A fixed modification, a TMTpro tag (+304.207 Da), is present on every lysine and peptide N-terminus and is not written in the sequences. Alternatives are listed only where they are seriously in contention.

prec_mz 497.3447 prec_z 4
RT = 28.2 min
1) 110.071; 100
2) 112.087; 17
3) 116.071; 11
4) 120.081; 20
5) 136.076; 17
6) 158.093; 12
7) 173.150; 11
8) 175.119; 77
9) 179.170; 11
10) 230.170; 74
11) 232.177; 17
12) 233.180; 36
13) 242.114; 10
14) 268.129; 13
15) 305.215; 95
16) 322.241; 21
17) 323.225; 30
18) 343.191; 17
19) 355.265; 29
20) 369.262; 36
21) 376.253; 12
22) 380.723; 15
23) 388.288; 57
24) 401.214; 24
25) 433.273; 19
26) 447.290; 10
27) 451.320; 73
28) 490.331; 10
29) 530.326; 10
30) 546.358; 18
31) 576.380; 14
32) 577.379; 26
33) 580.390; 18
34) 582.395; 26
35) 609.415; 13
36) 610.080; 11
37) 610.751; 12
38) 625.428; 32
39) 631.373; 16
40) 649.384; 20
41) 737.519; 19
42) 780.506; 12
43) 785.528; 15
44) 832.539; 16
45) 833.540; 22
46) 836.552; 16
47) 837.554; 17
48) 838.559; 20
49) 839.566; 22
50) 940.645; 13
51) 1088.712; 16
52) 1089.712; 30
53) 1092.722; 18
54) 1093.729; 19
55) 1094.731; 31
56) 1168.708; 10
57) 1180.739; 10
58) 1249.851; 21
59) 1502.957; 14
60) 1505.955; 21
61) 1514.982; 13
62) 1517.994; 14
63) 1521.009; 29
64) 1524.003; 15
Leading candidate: KPLVGKK (confidence 85%)
Modified residues: only the fixed ones
Formula: C68[13C]28H168N14[15N]8O20
Mass error: -0.5 ppm
Explained intensity: 19%
Backbone bonds with an ion: 3 of 6
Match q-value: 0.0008
Source protein: Large ribosomal subunit protein uL4 (RPL4, P36578)
Measured neutral mass: 1985.350 Da
Interpreted peaks: [(305.215, "tag ion"), (451.320, "y1+"), (369.262, "b1++"), (625.428, "y6++"), (1249.851, "y6+"), (737.519, "b1+"), (940.645, "y3+")]

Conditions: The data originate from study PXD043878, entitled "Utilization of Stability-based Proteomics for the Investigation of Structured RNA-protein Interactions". The material is from Homo sapiens. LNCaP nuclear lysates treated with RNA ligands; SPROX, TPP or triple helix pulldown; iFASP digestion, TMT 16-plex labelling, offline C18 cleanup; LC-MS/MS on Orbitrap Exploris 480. The sample: strain: LNCaP; material: nuclear lysate. Proteins were cut into peptides with trypsin. Run on Orbitrap Exploris 480, fragmented with HCD.